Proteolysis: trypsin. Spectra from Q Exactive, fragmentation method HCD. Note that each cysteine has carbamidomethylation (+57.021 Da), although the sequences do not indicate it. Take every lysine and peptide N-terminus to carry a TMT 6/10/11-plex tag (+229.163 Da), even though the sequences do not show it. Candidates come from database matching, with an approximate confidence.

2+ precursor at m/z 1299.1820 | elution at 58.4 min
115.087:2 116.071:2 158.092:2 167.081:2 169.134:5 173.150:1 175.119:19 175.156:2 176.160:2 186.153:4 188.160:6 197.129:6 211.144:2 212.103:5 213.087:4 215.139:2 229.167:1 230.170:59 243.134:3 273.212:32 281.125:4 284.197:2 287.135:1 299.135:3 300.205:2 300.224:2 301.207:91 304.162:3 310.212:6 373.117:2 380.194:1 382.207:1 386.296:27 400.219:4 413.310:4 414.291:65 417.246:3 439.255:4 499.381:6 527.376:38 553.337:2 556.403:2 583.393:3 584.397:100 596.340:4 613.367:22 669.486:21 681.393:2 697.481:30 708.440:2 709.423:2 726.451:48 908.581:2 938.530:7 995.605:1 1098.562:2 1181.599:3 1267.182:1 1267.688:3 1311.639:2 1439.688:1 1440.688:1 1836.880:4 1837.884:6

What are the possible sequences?
#1 AILGLPNSVEEM(ox)CPDIPVLER | 99%

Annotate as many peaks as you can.
175.119 y1, 304.162 y2, 417.246 y3, 613.367 y5, 726.451 y6, 938.530 y8, 1098.562 y9, 301.207 b1, 414.291 b2, 527.376 b3, 584.397 b4, 697.481 b5, 908.581 b7, 995.605 b8, 158.092 y1-NH3, 287.135 y2-NH3, 400.219 y3-NH3, 596.340 y5-NH3, 708.440 y6-H2O, 709.423 y6-NH3, 1181.599 y10-CH4SO, 1439.688 y12-CH4SO, 1836.880 y16-CH4SO, 273.212 a1, 386.296 a2, 499.381 a3, 556.403 a4, 669.486 a5, 1267.182 prec-CH4SO^2, 169.134 int(PV-CO), 197.129 int(PV), 211.144 int(LP), 212.103 int(PN), 213.087 int(PD), 215.139 int(LE-CO), 243.134 int(LE), 281.125 int(PNS-H2O), 284.197 int(ILG), 299.135 int(PNS), 310.212 int(IPV), 373.117 int(CPD), 382.207 int(GLPN), 439.255 int(PVLE), 230.170 cleaved tag, 1267.688 prec-CH4SO^2 M+1, 1440.688 y12-CH4SO M+1, 1837.884 y16-CH4SO M+1